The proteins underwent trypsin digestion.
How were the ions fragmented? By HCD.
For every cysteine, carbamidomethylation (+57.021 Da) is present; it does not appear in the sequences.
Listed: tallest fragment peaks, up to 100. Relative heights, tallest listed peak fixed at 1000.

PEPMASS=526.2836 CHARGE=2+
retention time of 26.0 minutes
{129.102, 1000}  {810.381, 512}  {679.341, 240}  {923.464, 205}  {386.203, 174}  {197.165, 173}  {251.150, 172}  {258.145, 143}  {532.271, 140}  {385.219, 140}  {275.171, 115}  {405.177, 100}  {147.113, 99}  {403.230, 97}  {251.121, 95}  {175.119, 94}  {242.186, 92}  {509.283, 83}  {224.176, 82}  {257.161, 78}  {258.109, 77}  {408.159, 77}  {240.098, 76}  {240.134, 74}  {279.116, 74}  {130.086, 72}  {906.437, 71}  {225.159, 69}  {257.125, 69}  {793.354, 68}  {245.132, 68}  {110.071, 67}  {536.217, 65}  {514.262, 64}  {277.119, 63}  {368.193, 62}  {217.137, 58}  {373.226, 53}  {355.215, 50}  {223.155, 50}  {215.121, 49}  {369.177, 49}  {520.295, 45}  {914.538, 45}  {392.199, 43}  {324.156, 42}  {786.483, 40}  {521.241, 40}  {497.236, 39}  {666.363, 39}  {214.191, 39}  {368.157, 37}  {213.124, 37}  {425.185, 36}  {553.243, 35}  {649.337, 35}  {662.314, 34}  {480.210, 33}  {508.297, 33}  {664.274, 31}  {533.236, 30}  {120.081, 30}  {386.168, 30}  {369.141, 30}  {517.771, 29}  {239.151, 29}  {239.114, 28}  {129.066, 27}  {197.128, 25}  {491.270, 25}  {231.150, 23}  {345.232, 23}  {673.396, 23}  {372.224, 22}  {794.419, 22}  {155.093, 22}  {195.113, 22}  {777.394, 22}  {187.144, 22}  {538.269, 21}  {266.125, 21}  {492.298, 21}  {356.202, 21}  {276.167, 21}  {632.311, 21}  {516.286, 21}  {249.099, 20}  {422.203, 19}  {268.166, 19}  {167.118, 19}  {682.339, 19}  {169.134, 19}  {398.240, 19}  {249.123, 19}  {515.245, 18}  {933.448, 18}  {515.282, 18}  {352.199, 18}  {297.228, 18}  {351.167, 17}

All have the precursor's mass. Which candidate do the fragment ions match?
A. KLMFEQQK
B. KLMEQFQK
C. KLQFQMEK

Answer A: KLMFEQQK.

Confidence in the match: firm, 99%
Peak annotations: 120.08 = immonium F; 129.10 = y1-H2O; 130.09 = y1-NH3; 147.11 = y1; 214.19 = a2; 224.18 = b2-H2O; 225.16 = b2-NH3; 242.19 = b2; 257.16 = y2-H2O; 258.15 = y2-NH3; 275.17 = y2; 345.23 = a3; 355.22 = b3-H2O; 356.20 = b3-NH3; 368.16 = int EQQ-H2O; 373.23 = b3; 385.22 = y3-H2O; 386.17 = int EQQ; 386.20 = y3-NH3; 392.20 = int LMF; 403.23 = y3; 405.18 = int FEQ; 408.16 = int MFE; 492.30 = a4; 514.26 = y4-H2O; 515.25 = y4-NH3; 517.77 = parent-NH3++; 520.30 = b4; 521.24 = int LMFE; 532.27 = y4; 533.24 = int FEQQ; 536.22 = int MFEQ; 632.31 = b5-NH3; 649.34 = b5; 662.31 = y5-NH3; 679.34 = y5; 777.39 = b6; 793.35 = y6-NH3; 810.38 = y6; 906.44 = y7-NH3; 923.46 = y7